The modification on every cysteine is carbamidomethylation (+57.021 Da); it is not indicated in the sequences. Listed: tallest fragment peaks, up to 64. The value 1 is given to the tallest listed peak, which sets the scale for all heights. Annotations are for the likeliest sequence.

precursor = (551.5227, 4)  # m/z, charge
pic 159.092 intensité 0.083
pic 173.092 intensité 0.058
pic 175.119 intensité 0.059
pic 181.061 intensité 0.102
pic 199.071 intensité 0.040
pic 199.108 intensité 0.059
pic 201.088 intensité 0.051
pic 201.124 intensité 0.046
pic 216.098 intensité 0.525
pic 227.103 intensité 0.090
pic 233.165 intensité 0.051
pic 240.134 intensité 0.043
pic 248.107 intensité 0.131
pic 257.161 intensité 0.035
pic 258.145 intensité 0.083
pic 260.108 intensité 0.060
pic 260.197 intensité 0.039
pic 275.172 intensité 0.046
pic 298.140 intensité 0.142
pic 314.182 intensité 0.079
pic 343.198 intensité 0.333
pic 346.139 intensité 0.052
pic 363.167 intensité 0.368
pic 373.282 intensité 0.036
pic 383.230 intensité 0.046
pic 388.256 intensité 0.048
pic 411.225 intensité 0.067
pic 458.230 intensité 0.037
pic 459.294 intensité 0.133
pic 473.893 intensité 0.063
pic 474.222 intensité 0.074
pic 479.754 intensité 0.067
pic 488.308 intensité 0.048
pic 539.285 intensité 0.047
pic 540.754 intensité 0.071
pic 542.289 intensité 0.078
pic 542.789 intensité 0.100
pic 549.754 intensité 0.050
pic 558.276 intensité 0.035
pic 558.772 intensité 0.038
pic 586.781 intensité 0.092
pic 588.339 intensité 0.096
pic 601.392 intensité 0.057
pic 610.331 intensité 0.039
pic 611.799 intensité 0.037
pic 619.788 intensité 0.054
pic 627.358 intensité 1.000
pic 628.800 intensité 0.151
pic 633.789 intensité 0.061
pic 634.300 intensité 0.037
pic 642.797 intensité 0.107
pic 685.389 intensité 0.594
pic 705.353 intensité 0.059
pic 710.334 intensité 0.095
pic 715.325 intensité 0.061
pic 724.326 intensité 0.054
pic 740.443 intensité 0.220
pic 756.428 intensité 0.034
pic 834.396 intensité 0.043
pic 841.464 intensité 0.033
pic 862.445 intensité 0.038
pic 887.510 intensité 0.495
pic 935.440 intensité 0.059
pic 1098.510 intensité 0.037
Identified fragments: 275.172 y(2); 388.256 y(3); 459.294 y(4); 588.339 y(5); 685.389 y(6); 343.198 y(6)²⁺; 756.428 y(7); 201.088 b(2); 458.230 b(4); 1098.510 b(10); 549.754 b(10)²⁺; 642.797 b(11)²⁺; 724.326 b(12)²⁺; 257.161 y(2)-H2O; 258.145 y(2)-NH3; 540.754 b(10)-H2O²⁺; 633.789 b(11)-H2O²⁺; 715.325 b(12)-H2O²⁺; 173.092 a(2); 298.140 internal-APE; 411.225 internal-PEAL; 539.285 internal-PEALQ; 159.092 immonium W
Proposed sequence: AEKELESHSSWYAPEALQK
Reliability: firm
Modifications: none
Precursor mass error: +1.1 ppm
Protein: Stromal interaction molecule 1 (Stim1, P70302)
Observed mass: 2202.062 Da
Probable second peptide in the scan: SQFLPINQR (2+), giving 175.119 y(1); 216.098 b(2); 363.167 b(3); 627.358 y(5); 740.443 y(6); 887.510 y(7)

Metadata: Sample species: Mus musculus. Proteolytic enzyme: trypsin. MS instrument: Q Exactive | fragmentation: HCD.